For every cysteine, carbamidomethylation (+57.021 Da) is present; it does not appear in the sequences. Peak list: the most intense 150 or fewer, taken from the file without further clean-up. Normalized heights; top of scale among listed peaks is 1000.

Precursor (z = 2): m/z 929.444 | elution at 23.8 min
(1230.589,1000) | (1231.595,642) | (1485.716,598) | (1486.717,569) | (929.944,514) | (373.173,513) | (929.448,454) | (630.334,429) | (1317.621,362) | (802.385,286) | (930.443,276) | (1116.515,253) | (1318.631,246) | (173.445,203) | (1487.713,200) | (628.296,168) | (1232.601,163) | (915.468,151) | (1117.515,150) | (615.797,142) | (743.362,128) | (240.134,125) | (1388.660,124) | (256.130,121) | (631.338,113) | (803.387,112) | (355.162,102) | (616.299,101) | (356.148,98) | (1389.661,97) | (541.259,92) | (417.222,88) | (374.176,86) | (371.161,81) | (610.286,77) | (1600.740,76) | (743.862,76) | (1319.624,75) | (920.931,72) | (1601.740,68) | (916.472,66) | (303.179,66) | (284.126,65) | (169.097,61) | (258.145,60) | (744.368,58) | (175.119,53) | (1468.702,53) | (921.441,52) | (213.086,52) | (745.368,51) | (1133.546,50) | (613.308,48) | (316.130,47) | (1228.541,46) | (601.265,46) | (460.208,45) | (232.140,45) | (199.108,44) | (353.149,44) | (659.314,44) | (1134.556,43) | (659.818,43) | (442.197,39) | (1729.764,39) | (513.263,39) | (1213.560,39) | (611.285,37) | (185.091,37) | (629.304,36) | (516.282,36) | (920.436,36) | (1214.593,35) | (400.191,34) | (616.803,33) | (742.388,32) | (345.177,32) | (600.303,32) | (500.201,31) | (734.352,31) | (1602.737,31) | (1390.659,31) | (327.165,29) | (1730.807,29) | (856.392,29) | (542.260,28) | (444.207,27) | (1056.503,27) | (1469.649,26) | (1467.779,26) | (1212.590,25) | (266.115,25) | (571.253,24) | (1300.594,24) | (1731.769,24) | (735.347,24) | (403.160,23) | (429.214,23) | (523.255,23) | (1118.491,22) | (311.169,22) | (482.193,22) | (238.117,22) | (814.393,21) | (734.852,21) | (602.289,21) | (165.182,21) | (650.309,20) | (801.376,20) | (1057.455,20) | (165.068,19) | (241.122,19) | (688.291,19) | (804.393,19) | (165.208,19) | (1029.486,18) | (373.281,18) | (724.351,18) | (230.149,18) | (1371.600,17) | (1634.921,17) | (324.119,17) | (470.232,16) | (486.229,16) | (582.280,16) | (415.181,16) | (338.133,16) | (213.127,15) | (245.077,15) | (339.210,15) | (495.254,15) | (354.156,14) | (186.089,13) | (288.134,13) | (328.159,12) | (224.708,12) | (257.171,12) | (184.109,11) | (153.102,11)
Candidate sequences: {"KEDPASPW(+31.99)LGDNVNAGR": "90%"}
Modifications: dioxidation on W8
Chemical formula: C78H120N24O29
Calculated mass: 1856.8653 Da
Explained intensity: 89%
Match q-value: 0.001
Source protein: Major outer membrane protein (HMPREF0397_1003, D5RCR8)
Position in protein: 77-93
Stretches of unproven order: G10-D11, N12-V13
Explained peaks:
- 169.097: PA internal
- 175.119: y1+
- 185.091: SP internal
- 186.089: NA internal
- 213.086: DP internal
- 230.149: a2+
- 232.140: y2+
- 240.134: b2-H2O+
- 241.122: b2-NH3+
- 245.077: ED internal
- 256.130: PAS internal
- 258.145: b2+
- 284.126: DPA internal
- 288.134: PW(+31.99)-CO internal
- 303.179: y3+
- 316.130: PW(+31.99) internal
- 345.177: a3+
- 355.162: b3-H2O+
- 356.148: b3-NH3+
- 373.173: b3+
- 374.176: b3+ isotope
- 400.191: y4-NH3+
- 403.160: SPW(+31.99) internal
- 417.222: y4+
- 429.214: PW(+31.99)L internal
- 470.232: b4+
- 523.255: b5-H2O+
- 541.259: b5+
- 542.260: b5+ isotope
- 571.253: PASPW(+31.99) internal
- 600.303: a6+
- 601.265: PW(+31.99)LGD internal
- 610.286: b6-H2O+
- 611.285: b6-H2O+ isotope
- 613.308: y6-NH3+
- 615.797: y11++
- 616.299: y11++ isotope
- 616.803: y11++ 2nd isotope
- 628.296: b6+
- 629.304: b6+ isotope
- 630.334: y6+
- 631.338: y6+ isotope
- 650.309: y12-H2O++
- 659.314: y12++
- 659.818: y12++ isotope
- 734.352: y14-H2O++
- 734.852: y14-H2O++ isotope
- 735.347: y14-H2O++ 2nd isotope
- 743.362: y14++
- 743.862: y14++ isotope
- 744.368: y14++ 2nd isotope
- 802.385: y8+
- 803.387: y8+ isotope
- 804.393: y8+ 2nd isotope
- 856.392: y16-H2O++
- 915.468: y9+
- 916.472: y9+ isotope
- 920.436: prec-H2O++
- 920.931: prec-NH3++
- 921.441: prec-NH3++ isotope
- 929.448: prec++
- 929.944: prec++ isotope
- 930.443: prec++ 2nd isotope
- 1056.503: b9+
- 1116.515: y10-NH3+
- 1117.515: y10-NH3+ isotope
- 1133.546: y10+
- 1134.556: y10+ isotope
- 1212.590: y11-H2O+
- 1213.560: y11-NH3+
- 1228.541: b11+
- 1230.589: y11+
- 1231.595: y11+ isotope
- 1232.601: y11+ 2nd isotope
- 1300.594: y12-NH3+
- 1317.621: y12+
- 1318.631: y12+ isotope
- 1319.624: y12+ 2nd isotope
- 1388.660: y13+
- 1389.661: y13+ isotope
- 1390.659: y13+ 2nd isotope
- 1468.702: y14-NH3+
- 1485.716: y14+
- 1486.717: y14+ isotope
- 1487.713: y14+ 2nd isotope
- 1600.740: y15+
- 1601.740: y15+ isotope
- 1602.737: y15+ 2nd isotope
- 1729.764: y16+

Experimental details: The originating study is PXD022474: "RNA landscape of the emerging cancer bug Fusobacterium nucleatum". Organism(s): Fusobacterium nucleatum subsp. nucleatum ATCC 23726. Conditions of this sample: strain: ATCC 23726. Proteins were digested with trypsin. Acquired on Orbitrap Fusion with HCD.